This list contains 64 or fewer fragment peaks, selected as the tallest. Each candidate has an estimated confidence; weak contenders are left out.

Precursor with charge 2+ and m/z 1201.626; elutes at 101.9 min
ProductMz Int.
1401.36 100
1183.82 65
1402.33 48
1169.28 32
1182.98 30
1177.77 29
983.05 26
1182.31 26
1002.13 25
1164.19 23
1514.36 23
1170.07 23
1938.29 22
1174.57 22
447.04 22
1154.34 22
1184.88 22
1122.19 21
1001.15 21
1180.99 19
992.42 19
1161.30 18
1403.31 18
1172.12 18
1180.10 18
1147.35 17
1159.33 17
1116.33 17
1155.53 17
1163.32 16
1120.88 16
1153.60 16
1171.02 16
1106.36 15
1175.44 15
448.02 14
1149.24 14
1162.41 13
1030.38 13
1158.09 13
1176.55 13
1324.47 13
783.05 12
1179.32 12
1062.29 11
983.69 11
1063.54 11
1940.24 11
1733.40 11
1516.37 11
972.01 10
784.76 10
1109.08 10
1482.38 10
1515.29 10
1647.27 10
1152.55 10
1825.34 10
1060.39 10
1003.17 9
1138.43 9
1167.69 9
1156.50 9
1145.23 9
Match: WADSPISMLPIYQELIEAGLR (90%)
Chemical formula: C110H172N26O32S
Theoretical neutral mass: 2401.2352 Da
Intensity explained: 20%
Backbone bonds with an ion: 3 of 20
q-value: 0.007
Annotation:
1401.36: y(12)
1402.33: y(12) iso1
983.05: b(9)-H2O
1514.36: y(13)
1001.15: b(9)
972.01: y(17) 2+
1515.29: y(13) iso1

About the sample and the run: The digesting enzyme was trypsin. Method used for fragmentation: CID. The fragment scans are low resolution (about ±0.5 m/z).